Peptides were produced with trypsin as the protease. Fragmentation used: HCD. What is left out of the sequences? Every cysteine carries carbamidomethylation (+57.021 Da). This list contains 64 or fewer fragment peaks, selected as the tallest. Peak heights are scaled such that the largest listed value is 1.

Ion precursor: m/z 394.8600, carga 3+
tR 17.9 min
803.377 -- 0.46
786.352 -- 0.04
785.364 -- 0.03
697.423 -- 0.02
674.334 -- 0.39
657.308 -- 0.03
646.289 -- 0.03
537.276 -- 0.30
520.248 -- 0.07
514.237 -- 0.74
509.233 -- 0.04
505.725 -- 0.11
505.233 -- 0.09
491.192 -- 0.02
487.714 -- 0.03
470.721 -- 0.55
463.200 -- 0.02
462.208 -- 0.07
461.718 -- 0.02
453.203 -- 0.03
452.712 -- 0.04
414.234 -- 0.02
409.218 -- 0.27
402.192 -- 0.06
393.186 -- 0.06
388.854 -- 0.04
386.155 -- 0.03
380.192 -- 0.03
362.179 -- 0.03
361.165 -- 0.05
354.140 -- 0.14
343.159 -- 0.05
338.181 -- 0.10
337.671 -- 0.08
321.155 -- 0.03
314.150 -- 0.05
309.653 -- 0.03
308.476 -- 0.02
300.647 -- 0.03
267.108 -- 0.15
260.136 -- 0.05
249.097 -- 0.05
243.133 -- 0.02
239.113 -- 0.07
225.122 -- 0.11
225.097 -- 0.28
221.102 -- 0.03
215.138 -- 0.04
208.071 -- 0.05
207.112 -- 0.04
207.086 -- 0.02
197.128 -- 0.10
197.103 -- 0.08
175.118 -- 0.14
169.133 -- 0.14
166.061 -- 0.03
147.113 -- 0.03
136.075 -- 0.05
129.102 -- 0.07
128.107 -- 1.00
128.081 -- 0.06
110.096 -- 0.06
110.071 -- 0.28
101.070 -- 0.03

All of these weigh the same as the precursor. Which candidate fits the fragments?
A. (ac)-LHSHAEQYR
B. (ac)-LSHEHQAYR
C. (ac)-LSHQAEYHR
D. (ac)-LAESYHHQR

Answer: B

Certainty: confident
Identified fragments: imm Q (101.070), imm H (110.071), a1 (128.107), imm Y (136.075), y1 (175.118), int. SH-CO (197.103), int. SH-H2O (207.086), a2 (215.138), int. SH (225.097), b2-H2O (225.122), int. HE-CO (239.113), b2 (243.133), int. HE-H2O (249.097), int. HE (267.108), y7^3+ (314.150), y2-NH3 (321.155), y5^2+ (337.671), y2 (338.181), y8^3+ (343.159), int. SHE (354.140), b3-H2O (362.179), b3 (380.192), parent-H2O^3+ (388.854), y6-H2O^2+ (393.186), y6^2+ (402.192), y3 (409.218), y7-H2O^2+ (461.718), y7-NH3^2+ (462.208), y7^2+ (470.721), y8-H2O^2+ (505.233), y8-NH3^2+ (505.725), b4 (509.233), y8^2+ (514.237), y4-NH3 (520.248), y4 (537.276), b5 (646.289), y5-NH3 (657.308), y5 (674.334), y6-H2O (785.364), y6-NH3 (786.352), y6 (803.377)